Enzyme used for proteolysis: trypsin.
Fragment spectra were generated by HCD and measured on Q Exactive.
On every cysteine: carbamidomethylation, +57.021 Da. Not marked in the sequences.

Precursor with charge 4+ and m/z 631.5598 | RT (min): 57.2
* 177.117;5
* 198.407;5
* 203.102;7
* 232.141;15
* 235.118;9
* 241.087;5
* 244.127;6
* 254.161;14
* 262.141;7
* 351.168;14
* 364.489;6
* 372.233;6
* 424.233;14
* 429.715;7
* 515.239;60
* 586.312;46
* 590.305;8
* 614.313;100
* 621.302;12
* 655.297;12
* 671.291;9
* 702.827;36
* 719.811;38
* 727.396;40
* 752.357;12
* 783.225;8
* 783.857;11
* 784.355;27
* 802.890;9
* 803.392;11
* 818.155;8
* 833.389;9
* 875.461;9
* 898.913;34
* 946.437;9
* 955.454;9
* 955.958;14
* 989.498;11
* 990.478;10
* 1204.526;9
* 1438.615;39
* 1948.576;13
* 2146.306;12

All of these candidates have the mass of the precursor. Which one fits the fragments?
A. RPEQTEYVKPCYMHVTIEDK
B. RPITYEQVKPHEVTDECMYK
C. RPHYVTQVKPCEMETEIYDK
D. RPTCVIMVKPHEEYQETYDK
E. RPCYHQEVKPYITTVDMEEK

Answer: D
Ion matches (b and y): 2 for A, 1 for B, 2 for C, 14 for D and 2 for E.

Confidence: secure, 99%
Peak assignments:
| m/z | ion |
|---|---|
| 262.141 | y2 |
| 655.297 | y5 |
| 671.291 | y10(2+) |
| 1438.615 | y11 |
| 719.811 | y11(2+) |
| 783.857 | y12(2+) |
| 833.389 | y13(2+) |
| 898.913 | y14(2+) |
| 955.454 | y15(2+) |
| 254.161 | b2 |
| 515.239 | b4 |
| 614.313 | b5 |
| 727.396 | b6 |
| 429.715 | b7(2+) |
| 244.127 | y2-18 |
| 946.437 | y15-18(2+) |
| 990.478 | b16-18(2+) |
| 586.312 | a5 |
| 235.118 | internal PH |
| 955.958 | y15(2+) isotope |